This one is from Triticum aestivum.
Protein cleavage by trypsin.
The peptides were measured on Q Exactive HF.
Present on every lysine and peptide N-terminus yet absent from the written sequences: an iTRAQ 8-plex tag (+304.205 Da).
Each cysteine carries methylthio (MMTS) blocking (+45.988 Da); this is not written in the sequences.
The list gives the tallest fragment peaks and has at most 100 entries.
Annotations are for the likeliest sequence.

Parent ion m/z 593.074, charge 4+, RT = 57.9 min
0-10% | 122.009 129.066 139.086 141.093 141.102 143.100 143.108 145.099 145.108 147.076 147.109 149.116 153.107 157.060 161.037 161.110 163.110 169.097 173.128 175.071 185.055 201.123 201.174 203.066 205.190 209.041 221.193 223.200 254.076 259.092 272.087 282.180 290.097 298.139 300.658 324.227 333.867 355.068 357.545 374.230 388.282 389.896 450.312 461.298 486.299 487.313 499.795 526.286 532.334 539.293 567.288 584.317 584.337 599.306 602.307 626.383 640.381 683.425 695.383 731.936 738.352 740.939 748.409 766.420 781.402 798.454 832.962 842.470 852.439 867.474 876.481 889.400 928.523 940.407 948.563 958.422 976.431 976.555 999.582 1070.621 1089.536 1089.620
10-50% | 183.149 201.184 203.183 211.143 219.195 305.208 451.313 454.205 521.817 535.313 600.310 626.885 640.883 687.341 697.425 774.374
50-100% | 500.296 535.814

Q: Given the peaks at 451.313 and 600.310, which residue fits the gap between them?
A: Spacing 148.997 -> cysteine (C) with methylthio (MMTS) blocking, residue mass 148.997.

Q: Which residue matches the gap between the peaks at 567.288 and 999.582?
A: The gap comes to 432.294. The residue that fits is lysine (K) with an iTRAQ 8-plex tag, residue mass 432.300.

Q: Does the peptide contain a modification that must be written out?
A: Nope.

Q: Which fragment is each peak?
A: 451.31: y1, 600.31: y2, 300.66: y2++, 687.34: y3, 774.37: y4, 889.40: y5, 976.43: y6, 454.21: b1, 567.29: b2, 999.58: b3, 500.30: b3++, 1070.62: b4, 535.81: b4++, 584.34: b5++, 640.88: b6++, 697.43: b7++, 740.94: b8++, 798.45: b9++, 958.42: y6-H2O, 731.94: b8-H2O++, 832.96: b10-H2O++, 876.48: b11-H2O++, 539.29: a2, 141.10: internal-AP-CO, 147.08: internal-SS-CO, 157.06: internal-SS-H2O, 169.10: internal-AP, 173.13: internal-LS-CO, 175.07: internal-SS, 183.15: internal-PI-CO, 185.06: internal-SD-H2O, 201.12: internal-LS, 203.07: internal-SD, 211.14: internal-PI, 272.09: internal-SDS-H2O, 282.18: internal-API, 290.10: internal-SDS, 324.23: internal-PIL, 526.29: internal-PILSD, 305.21: whole tag

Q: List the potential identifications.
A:
* CLKAPILSDSSCK | confident

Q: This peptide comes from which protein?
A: Serine protease 1 (PRSS1, P00760, Bos taurus), residues 160 to 172.